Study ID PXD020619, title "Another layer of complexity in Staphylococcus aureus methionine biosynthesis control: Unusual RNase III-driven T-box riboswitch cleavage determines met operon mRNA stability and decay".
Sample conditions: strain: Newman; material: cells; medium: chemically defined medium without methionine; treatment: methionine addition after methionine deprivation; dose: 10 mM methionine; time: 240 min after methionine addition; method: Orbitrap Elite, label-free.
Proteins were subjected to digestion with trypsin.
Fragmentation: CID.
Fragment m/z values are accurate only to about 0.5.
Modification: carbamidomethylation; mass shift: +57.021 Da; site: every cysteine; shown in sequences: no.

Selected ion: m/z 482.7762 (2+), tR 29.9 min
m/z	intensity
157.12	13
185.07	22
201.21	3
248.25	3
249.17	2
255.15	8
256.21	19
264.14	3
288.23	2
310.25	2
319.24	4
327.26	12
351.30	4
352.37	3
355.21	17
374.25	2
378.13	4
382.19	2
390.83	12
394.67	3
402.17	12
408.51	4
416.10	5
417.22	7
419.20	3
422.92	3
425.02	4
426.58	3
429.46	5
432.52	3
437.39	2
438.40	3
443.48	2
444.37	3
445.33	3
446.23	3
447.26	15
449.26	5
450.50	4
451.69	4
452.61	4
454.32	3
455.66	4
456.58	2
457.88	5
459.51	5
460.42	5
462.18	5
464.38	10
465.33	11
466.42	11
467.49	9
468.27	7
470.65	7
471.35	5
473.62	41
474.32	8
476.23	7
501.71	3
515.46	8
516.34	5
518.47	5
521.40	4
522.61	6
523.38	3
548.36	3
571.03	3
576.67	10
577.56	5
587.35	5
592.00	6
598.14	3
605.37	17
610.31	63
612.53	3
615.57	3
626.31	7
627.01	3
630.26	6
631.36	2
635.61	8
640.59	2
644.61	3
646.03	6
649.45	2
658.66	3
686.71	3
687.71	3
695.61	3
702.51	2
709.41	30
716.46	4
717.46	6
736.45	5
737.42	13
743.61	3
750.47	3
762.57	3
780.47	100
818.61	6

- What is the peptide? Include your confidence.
    ALAVYQATK - 99%

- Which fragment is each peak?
  157.12 (a2), 185.07 (b2), 248.25 (y2), 256.21 (b3), 319.24 (y3), 327.26 (a4), 355.21 (b4), 390.83 (y7++), 447.26 (y4), 473.62 (parent-H2O++), 610.31 (y5), 709.41 (y6), 717.46 (b7), 780.47 (y7)

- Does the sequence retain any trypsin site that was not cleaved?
  Count: 0.

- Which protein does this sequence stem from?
  Pyruvate dehydrogenase E1 component subunit alpha (pdhA, P60089), residues 240 to 248.

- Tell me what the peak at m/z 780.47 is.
  The m/z 780.47 peak is y7, meaning the last 7 residues (AVYQATK), charge 1+.

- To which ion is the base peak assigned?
  The m/z 780.47 peak is y7, meaning the last 7 residues (AVYQATK), charge 1+.